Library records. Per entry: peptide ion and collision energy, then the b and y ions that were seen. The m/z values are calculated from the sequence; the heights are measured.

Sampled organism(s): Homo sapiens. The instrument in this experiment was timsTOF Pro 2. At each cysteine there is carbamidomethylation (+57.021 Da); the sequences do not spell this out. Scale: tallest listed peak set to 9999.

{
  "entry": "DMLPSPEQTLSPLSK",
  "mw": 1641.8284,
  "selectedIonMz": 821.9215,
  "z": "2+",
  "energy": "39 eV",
  "ions": [[234.145, 5288, "y2"], [247.075, 6440, "b2"], [360.159, 7485, "b3"], [531.314, 5024, "y5"], [641.296, 7436, "b6"], [1099.599, 2827, "y10"], [1283.684, 9999, "y12"]]
}

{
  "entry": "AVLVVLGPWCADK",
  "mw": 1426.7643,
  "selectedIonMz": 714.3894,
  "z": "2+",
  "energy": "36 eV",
  "ions": [[284.197, 9999, "b3"], [383.265, 8500, "b4"], [482.334, 8251, "b5"], [493.208, 5200, "y4"], [595.418, 7651, "b6"], [652.439, 5898, "b7"], [679.287, 2800, "y5"], [776.340, 2749, "y6"], [833.361, 5200, "y7"], [946.445, 7699, "y8"], [1045.514, 5898, "y9"], [1144.582, 6948, "y10"], [1166.639, 5097, "b11"]]
}

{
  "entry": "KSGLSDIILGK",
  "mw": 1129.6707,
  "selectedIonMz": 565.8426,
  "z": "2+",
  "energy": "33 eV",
  "ions": [[317.218, 4902, "y3"], [430.302, 4411, "y4"], [588.299, 3986, "b6"], [658.413, 9999, "y6"], [701.383, 6664, "b7"], [745.445, 3693, "y7"], [915.551, 6240, "y9"], [927.551, 3300, "b9"], [1002.583, 4118, "y10"]]
}

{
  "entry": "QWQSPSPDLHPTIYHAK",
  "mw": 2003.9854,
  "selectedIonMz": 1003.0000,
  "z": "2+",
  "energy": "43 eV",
  "ions": [[443.204, 9213, "b3"], [829.457, 9999, "y7"], [966.516, 1817, "y8"], [1079.600, 5151, "y9"], [1475.764, 1697, "y13"]]
}

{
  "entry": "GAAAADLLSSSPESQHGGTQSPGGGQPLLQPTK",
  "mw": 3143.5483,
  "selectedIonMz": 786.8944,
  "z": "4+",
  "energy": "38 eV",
  "ions": [[248.160, 9555, "y2"], [342.177, 7612, "b5"], [345.213, 9501, "y3"], [398.750, 4277, "y7^2+"], [457.204, 8168, "b6"], [473.272, 6113, "y4"], [570.288, 7109, "b7"], [586.356, 6498, "y5"], [596.838, 9555, "y12^2+"], [683.372, 3444, "b8"], [761.860, 1444, "b16^2+"], [770.404, 6166, "b9"], [790.371, 2944, "b17^2+"], [796.493, 9999, "y7"], [857.436, 6943, "b10"], [880.458, 7612, "y18^2+"], [924.551, 1555, "y8"], [981.573, 4055, "y9"], [1025.477, 5000, "b22^2+"], [1038.594, 6498, "y10"], [1095.616, 5610, "y11"], [1144.567, 5610, "y23^2+"], [1231.599, 9276, "y25^2+"]]
}

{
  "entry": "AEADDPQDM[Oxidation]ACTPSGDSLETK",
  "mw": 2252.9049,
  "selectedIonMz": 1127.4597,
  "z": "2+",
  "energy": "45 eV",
  "ions": [[502.178, 5615, "b5"], [836.400, 9257, "y8"], [933.452, 9198, "y9"], [989.352, 1482, "b9"], [1060.389, 9999, "b10"], [1265.568, 3828, "y12"]]
}

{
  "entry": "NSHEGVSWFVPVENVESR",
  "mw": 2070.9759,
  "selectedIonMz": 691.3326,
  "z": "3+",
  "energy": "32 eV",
  "ions": [[262.151, 5185, "y2"], [339.141, 5727, "b3"], [391.194, 3999, "y3"], [449.196, 8813, "b8^2+"], [465.238, 9999, "y8^2+"], [468.184, 2304, "b4"], [514.772, 8305, "y9^2+"], [522.730, 5117, "b9^2+"], [572.265, 3423, "b10^2+"], [604.305, 2780, "y5"], [624.274, 3288, "b6"], [711.306, 6811, "b7"], [733.348, 7489, "y6"], [734.846, 3999, "b13^2+"], [832.416, 3593, "y7"], [867.428, 2983, "y15^2+"], [897.385, 5829, "b8"], [929.469, 6235, "y8"], [1028.537, 3017, "y9"], [1044.453, 5185, "b9"], [1143.522, 3796, "b10"]]
}

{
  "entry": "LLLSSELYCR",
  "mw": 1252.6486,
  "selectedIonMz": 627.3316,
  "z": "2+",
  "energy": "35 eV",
  "ions": [[227.175, 1935, "b2"], [335.150, 1140, "y2"], [340.259, 1243, "b3"], [427.292, 2365, "b4"], [498.213, 4248, "y3"], [611.297, 3610, "y4"], [643.366, 734, "b6"], [740.340, 2978, "y5"], [756.450, 812, "b7"], [827.372, 5268, "y6"], [914.404, 9223, "y7"], [919.513, 492, "b8"], [1027.488, 9999, "y8"], [1140.572, 984, "y9"]]
}

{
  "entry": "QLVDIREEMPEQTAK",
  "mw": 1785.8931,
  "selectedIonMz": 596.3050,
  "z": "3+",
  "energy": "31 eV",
  "ions": [[242.150, 4770, "b2"], [319.198, 3562, "y3"], [337.179, 6464, "y6^2+"], [447.256, 4770, "y4"], [576.299, 3535, "y5"], [606.308, 3506, "b10^2+"], [609.793, 2903, "y10^2+"], [666.335, 7616, "y11^2+"], [673.352, 6552, "y6"], [723.848, 9999, "y12^2+"], [773.383, 4597, "y13^2+"], [804.392, 3794, "y7"], [829.925, 4108, "y14^2+"], [933.435, 5834, "y8"]]
}

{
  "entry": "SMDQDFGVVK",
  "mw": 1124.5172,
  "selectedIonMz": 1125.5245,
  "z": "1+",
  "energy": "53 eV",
  "ions": [[549.340, 4609, "y5"], [577.192, 8227, "b5"], [664.366, 9359, "y6"], [781.282, 4751, "b7"], [792.425, 9999, "y7"], [880.351, 2269, "b8"], [907.452, 6948, "y8"], [979.419, 6664, "b9"]]
}